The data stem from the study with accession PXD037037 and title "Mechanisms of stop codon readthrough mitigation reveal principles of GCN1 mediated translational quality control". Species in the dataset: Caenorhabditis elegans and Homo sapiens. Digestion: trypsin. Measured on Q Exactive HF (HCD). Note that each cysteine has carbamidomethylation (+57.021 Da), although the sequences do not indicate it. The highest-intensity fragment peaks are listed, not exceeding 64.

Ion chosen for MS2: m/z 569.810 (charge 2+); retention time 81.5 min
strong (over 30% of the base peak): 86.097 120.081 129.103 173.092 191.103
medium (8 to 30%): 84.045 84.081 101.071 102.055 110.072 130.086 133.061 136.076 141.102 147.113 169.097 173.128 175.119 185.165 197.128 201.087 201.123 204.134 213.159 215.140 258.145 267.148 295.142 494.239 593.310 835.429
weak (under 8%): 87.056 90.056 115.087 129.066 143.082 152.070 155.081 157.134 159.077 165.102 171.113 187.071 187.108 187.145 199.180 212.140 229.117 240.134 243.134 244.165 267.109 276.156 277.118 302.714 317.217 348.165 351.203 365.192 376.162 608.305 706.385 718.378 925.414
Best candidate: VQHEVIELTA - 0.99
Modified residues: none
Elemental formula: C50H83N13O17
Calculated monoisotopic mass: 1137.6030 Da
Explained intensity: 38%
Organism: Caenorhabditis elegans
Explained peaks:
- 90.056: y1+
- 191.103: y2+
- 365.192: b3+
- 494.239: b4+
- 593.310: b5+
- 706.385: b6+
- 835.429: b7+
- 173.092: y2-H2O+
- 348.165: b3-NH3+
- 84.045: immonium E-H2O
- 86.097: immonium L/I
- 101.071: immonium Q
- 102.055: immonium E
- 110.072: immonium H